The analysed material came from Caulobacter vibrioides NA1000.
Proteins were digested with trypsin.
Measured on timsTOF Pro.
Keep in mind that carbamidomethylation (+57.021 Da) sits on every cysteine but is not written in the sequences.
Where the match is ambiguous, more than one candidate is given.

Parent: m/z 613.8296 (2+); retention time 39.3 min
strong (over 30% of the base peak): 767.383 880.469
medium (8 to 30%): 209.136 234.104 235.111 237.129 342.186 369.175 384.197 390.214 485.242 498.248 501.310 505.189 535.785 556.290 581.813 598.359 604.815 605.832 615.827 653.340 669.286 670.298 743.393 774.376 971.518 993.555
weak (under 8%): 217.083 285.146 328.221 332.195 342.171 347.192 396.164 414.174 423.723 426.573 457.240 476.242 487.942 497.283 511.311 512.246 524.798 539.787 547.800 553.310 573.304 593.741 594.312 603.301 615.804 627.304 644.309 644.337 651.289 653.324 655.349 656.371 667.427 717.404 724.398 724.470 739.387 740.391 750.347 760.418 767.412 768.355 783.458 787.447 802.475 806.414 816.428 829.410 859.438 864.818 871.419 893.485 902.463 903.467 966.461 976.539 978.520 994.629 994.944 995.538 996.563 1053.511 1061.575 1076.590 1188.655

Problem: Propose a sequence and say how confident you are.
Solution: VHFTPANLLTN (confidence 0.99)

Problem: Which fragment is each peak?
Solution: 209.136 a2, 217.083 y2-NH3, 234.104 y2, 328.221 int(LLT), 347.192 y3, 384.197 b3, 485.242 b4, 497.283 b9++, 547.800 b10++, 604.815 precursor-H2O++, 653.340 b6, 724.398 y7-H2O, 739.387 a7, 750.347 b7-NH3, 767.383 b7, 880.469 b8, 976.539 b9-NH3, 993.555 b9, 1076.590 b10-H2O

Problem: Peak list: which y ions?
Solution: y2 and y3.

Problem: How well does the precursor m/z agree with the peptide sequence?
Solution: Theoretical m/z = 613.8300, thus error = -0.7 ppm.